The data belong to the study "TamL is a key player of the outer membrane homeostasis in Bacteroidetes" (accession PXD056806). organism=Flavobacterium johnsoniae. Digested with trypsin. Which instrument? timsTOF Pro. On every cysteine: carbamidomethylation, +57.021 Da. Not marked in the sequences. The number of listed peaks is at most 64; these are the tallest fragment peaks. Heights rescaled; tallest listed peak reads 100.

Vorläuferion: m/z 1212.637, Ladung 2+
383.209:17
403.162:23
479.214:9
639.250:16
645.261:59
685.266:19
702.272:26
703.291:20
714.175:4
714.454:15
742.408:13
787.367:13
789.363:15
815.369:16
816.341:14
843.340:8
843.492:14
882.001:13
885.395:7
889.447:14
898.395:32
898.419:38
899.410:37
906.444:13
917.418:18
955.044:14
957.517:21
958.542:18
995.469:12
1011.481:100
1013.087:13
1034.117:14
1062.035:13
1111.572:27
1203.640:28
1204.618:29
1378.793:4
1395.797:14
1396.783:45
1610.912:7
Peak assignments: 403.162 (b3); 645.261 (b5); 685.266 (b6-NH3); 702.272 (b6); 714.454 (y7); 815.369 (b7); 843.492 (y8); 882.001 (y17-NH3++); 898.395 (b8-H2O); 1011.481 (b9-H2O); 1203.640 (precursor-H2O++); 1395.797 (y13)
Call: [-17.0265]-QYQNQGLTLPDLINEGNLGLIK [90%]
Chemical formula: C108H174N28O35 | Theoretical neutral mass: 2423.2696 Da | Intensity explained: 43% | Source protein: RNA polymerase primary sigma factor (rpoD, Q5ICN4) | Residues: 68-89 | Organism: Flavobacterium johnsoniae | Precursor neutral mass: 2423.259 Da